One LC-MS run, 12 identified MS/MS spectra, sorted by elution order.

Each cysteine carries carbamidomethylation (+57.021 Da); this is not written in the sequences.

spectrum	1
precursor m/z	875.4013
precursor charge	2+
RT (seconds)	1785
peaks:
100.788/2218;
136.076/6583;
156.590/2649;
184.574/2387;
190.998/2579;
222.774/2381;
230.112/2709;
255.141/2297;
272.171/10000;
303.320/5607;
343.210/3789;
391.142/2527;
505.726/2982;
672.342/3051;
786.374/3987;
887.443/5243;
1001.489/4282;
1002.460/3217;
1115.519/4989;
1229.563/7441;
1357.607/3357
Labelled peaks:
y2 +PR	272.171
y3 +A	343.210
y6 +NNT	672.342
y7 +N	786.374
y8 +T	887.443
y9 +N	1001.489
y10 +N	1115.519
y11 +N	1229.563
y12 +Q	1357.607
b3 +AAS	230.112
y2-17	255.141
imm Y	136.076
Proposed sequence: AASYQNNNTNNNTAPR, probability 99%
PTMs: none
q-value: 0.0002

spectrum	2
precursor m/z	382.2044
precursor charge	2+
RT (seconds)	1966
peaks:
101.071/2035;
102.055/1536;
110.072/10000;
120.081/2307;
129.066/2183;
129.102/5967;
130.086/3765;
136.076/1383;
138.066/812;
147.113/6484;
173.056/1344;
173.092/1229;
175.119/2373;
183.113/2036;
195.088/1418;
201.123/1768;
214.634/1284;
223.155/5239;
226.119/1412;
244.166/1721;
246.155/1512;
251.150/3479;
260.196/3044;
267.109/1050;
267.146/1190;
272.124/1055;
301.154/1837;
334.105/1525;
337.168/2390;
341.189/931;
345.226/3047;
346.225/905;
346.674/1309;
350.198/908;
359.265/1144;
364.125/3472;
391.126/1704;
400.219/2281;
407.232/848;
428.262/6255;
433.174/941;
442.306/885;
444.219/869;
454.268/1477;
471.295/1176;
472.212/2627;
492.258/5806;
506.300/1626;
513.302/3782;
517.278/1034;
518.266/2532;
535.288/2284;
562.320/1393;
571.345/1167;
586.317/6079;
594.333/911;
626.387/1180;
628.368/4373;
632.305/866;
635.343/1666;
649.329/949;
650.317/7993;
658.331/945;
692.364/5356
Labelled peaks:
y1 +K	147.113
y2 +L	260.196
y3 +V	359.265
y4 +M(ox)	506.300
y5 +E	635.343
y6 +G	692.364
b2 +AG	129.066
y1-18	129.102
y1-17	130.086
y4-64	442.306
y5-64	571.345
y6-64	628.368
a2	101.071
imm E	102.055
Proposed sequence: AGEM(ox)VLK, probability 99%
PTMs: oxidation on M4
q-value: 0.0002

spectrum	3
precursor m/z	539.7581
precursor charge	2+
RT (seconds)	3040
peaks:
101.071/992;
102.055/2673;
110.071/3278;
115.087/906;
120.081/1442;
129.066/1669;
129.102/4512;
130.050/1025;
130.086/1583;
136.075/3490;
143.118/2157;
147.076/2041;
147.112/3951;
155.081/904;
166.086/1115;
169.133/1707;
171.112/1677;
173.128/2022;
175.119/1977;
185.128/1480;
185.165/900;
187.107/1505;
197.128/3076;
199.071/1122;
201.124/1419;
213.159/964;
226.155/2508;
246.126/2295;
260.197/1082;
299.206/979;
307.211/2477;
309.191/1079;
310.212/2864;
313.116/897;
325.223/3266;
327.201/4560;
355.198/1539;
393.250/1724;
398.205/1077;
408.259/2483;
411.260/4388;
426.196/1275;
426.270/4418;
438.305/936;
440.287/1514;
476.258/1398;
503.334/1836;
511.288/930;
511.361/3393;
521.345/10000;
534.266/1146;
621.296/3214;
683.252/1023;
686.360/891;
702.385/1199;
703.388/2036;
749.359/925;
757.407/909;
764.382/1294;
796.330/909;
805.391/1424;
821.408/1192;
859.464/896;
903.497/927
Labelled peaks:
y1 +K	147.112
y2 +I	260.197
y6	764.382
y7 +G	821.408
y1-18	129.102
y1-17	130.086
y7-64	757.407
a1	102.055
imm Q	101.071
Proposed sequence: EQGEM(ox)DIIK, probability 90%
PTMs: oxidation on M5
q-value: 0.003

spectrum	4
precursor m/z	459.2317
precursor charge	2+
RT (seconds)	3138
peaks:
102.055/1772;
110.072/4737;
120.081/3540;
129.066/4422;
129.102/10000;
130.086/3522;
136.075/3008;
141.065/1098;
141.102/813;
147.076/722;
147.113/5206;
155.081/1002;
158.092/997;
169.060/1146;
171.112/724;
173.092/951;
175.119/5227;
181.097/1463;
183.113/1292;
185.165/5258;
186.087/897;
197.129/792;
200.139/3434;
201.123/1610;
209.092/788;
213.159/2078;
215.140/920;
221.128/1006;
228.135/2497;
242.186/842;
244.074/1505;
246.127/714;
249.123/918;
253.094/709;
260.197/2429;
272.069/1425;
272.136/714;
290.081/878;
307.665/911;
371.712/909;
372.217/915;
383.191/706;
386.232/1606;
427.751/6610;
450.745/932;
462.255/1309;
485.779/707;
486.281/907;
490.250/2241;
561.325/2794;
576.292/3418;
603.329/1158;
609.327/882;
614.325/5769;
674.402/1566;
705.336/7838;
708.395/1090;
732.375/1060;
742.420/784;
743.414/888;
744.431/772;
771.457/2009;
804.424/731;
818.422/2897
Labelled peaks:
y1 +K	147.113
y2 +L	260.197
y4 +DD	490.250
y5 +L	603.329
y6 +E	732.375
b2 +AN	186.087
y1-18	129.102
y1-17	130.086
y2-18	242.186
b2-17	169.060
a2	158.092
imm E	102.055
Proposed sequence: ANELDDLK, probability 90%
PTMs: none
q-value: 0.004

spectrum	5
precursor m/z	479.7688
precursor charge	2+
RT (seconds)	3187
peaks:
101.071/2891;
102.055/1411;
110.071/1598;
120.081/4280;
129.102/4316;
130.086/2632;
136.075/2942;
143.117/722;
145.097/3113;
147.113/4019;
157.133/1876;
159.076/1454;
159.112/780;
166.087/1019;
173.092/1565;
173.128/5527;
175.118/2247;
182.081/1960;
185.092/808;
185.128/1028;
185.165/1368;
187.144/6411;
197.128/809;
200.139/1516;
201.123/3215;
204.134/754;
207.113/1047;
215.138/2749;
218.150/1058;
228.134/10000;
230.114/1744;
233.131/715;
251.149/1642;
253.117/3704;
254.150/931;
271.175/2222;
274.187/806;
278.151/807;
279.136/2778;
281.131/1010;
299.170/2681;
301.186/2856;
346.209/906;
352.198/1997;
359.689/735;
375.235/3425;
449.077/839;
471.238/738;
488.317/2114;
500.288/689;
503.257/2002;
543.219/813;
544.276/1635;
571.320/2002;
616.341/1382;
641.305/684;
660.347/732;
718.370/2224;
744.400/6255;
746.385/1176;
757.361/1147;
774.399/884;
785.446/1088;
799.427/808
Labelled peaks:
y1 +R	175.118
y5	544.276
y7 +SL	744.400
b2 +TL	215.138
b2-18	197.128
a2	187.144
Proposed sequence: TLSLTNGPR, probability 90%
PTMs: none
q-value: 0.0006

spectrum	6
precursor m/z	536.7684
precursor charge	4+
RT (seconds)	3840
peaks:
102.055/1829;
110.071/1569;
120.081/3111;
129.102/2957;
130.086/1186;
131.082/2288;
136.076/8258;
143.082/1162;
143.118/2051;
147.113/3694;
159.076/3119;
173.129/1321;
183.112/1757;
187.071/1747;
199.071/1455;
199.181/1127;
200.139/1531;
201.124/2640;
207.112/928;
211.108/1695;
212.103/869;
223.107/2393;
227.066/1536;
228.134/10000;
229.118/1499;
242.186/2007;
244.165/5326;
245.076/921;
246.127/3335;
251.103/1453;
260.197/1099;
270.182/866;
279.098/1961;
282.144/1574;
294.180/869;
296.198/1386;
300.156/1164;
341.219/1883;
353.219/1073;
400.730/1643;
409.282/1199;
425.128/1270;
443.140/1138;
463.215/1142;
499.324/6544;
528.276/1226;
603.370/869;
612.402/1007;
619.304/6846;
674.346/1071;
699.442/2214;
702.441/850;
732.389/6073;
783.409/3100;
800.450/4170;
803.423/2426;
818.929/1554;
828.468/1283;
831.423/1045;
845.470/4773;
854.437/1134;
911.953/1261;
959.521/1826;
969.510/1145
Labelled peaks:
y1 +K	147.113
y2 +P	244.165
y14(2+)	783.409
y15(2+) +A	818.929
y17(2+) +DA	911.953
b2 +AS	159.076
y1-18	129.102
y1-17	130.086
a2	131.082
imm E	102.055
imm H	110.071
imm Y	136.076
Proposed sequence: ASYDAASSSLLHKEPDEVPK, probability 90%
PTMs: none
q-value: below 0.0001

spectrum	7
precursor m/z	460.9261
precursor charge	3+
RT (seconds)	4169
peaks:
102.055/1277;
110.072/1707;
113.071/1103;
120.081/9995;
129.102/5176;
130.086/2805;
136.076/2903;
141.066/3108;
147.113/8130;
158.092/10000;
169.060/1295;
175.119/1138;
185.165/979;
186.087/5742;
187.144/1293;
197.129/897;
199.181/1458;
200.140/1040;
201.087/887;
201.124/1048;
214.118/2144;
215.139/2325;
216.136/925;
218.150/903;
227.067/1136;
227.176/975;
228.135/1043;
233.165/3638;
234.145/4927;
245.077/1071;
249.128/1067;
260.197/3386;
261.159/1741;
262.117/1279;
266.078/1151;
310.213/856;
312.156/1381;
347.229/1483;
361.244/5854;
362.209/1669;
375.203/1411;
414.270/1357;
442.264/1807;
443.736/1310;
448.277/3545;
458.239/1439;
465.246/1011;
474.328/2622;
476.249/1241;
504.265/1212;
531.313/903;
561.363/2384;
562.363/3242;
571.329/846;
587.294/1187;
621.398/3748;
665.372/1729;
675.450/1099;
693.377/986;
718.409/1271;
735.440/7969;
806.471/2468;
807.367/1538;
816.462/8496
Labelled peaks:
y1 +K	147.113
y2 +A	218.150
y4 +PV	414.270
y6 +HN	665.372
y9(2+) +NEV	504.265
b2 +IF	261.159
y1-18	129.102
y1-17	130.086
y2-18	200.140
y2-17	201.124
a2	233.165
internal FLN	375.203
imm E	102.055
imm H	110.072
imm F	120.081
Proposed sequence: IFLNEVHNPVAK, probability 99%
PTMs: none
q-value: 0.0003

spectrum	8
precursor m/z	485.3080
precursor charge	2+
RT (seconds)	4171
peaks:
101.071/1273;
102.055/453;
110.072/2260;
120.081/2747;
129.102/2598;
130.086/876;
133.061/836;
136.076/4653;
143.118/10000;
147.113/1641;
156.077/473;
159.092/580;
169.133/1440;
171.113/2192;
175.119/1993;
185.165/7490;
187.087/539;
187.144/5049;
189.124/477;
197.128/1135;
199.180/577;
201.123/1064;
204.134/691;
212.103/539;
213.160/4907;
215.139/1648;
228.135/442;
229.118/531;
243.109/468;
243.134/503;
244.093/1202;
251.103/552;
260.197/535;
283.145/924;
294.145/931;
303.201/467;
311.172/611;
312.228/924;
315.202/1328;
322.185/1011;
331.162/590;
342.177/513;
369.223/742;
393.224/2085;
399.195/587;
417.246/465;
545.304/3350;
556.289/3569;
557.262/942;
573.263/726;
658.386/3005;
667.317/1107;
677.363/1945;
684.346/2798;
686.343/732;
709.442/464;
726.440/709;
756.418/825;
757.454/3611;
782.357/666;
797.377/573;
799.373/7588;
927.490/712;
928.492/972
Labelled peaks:
y1 +K	147.113
y2 +G	204.134
y3 +V	303.201
y5 +GG	417.246
y7 +GA	545.304
y8 +L	658.386
y9 +V	757.454
b2 +LV	213.160
b3 +V	312.228
y1-18	129.102
y1-17	130.086
a2	185.165
internal GAGG	243.109
Proposed sequence: LVVLGAGGVGK, probability 99%
PTMs: none
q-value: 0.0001

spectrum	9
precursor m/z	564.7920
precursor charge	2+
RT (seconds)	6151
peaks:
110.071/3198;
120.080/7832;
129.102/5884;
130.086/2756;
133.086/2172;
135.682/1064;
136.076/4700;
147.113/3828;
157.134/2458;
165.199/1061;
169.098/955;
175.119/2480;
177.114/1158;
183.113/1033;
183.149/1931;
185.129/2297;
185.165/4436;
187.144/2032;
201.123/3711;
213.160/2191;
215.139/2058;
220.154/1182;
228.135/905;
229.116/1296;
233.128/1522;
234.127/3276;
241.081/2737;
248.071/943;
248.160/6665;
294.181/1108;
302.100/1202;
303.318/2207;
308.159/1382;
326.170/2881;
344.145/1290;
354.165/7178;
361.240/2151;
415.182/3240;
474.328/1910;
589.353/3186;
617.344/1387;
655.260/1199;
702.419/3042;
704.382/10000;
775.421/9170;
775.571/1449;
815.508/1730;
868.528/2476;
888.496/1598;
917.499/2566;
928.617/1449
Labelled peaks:
y1 +K	147.113
y2 +T	248.160
y3 +I	361.240
y4 +L	474.328
y5 +D	589.353
y6 +D	704.382
y7 +A	775.421
y8 +L	888.496
b2 +(pyro)-QE	241.081
b3 +L	354.165
b6 +ADD	655.260
y1-18	129.102
y1-17	130.086
a3	326.170
internal ADD	302.100
internal DDL	344.145
internal LADD	415.182
Proposed sequence: (pyro)-QELADDLITK, probability 99%
PTMs: cyclisation to pyroglutamate on the N-terminus
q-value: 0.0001

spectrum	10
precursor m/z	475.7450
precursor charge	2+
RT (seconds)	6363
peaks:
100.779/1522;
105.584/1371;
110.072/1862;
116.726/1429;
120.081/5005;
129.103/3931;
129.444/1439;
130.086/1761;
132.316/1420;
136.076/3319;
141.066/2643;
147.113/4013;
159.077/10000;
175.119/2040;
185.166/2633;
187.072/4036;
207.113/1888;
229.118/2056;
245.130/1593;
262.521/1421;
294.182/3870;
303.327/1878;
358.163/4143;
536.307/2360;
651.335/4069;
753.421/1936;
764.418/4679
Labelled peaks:
y1 +K	147.113
y2 +F	294.182
y4 +EL	536.307
y5 +D	651.335
y6 +L	764.418
b2 +DA	187.072
y1-18	129.103
y1-17	130.086
a2	159.077
internal LD	229.118
internal LDE	358.163
imm F	120.081
Proposed sequence: DALDELFK, probability 99%
PTMs: none
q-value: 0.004

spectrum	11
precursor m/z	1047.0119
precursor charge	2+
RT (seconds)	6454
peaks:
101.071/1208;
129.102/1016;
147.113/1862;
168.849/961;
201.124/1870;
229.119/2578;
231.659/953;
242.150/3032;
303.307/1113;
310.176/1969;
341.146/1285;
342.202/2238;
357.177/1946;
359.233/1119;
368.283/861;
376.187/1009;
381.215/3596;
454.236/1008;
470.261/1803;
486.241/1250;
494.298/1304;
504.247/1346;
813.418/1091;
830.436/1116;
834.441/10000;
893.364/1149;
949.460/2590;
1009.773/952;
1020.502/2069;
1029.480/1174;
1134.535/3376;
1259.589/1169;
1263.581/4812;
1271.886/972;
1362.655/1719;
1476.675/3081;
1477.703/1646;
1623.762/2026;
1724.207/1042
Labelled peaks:
y1 +K	147.113
y2 +Y	310.176
y3 +A	381.215
y4 +I	494.298
y7 +PNE	834.441
y8 +D	949.460
y9 +A	1020.502
y10 +N	1134.535
y11 +E	1263.581
y12 +V	1362.655
y13 +N	1476.675
y14 +F	1623.762
b2 +ID	229.119
b3 +L	342.202
b4 +Q	470.261
b7 +FNV	830.436
b11	1259.589
y1-18	129.102
b7-17	813.418
a2	201.124
internal LQ	242.150
internal PNE	341.146
internal DLQ	357.177
internal DLQF	504.247
imm Q	101.071
Proposed sequence: IDLQFNVENADPNEIAYK, probability 99%
PTMs: none
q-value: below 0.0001

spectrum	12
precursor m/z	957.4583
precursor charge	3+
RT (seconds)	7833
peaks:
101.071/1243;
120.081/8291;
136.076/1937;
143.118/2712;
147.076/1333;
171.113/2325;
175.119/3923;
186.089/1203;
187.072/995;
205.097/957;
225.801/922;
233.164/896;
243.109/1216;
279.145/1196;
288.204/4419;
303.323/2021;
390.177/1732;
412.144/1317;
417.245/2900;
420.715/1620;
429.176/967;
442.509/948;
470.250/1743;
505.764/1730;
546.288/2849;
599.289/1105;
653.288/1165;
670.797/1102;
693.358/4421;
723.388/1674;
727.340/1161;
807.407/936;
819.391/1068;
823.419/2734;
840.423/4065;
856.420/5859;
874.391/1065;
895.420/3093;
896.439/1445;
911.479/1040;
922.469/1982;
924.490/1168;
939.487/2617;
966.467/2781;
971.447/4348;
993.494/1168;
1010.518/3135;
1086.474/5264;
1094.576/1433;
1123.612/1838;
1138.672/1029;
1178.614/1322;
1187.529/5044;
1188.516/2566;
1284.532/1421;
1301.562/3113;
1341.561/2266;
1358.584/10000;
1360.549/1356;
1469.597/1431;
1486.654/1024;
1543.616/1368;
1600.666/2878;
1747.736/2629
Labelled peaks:
y1 +R	175.119
y2 +L	288.204
y3 +E	417.245
y4 +E	546.288
y5 +F	693.358
y6 +Y	856.420
y7 +D	971.447
y8 +D	1086.474
y9 +T	1187.529
y10 +N	1301.562
y11 +G	1358.584
y12 +Q	1486.654
y14 +GG	1600.666
y15 +F	1747.736
y15(2+)	874.391
b2 +AV	171.113
b7	599.289
b8 +Q	727.340
b9 +L	840.423
b10 +V	939.487
b11 +A	1010.518
b12 +I	1123.612
y10-17	1284.532
y11-17	1341.561
y11-18(2+)	670.797
y12-17	1469.597
b10-17	922.469
b11-17	993.494
a2	143.118
internal NA	186.089
internal GE	187.072
internal FG	205.097
internal GNA	243.109
internal FGGQ	390.177
imm Q	101.071
imm F	120.081
imm Y	136.076
Proposed sequence: AVGEGNAQLVAIFGGQGNTDDYFEELR, probability 99%
PTMs: none
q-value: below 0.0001

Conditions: Digestion: trypsin. For these spectra the fragmentation method was HCD.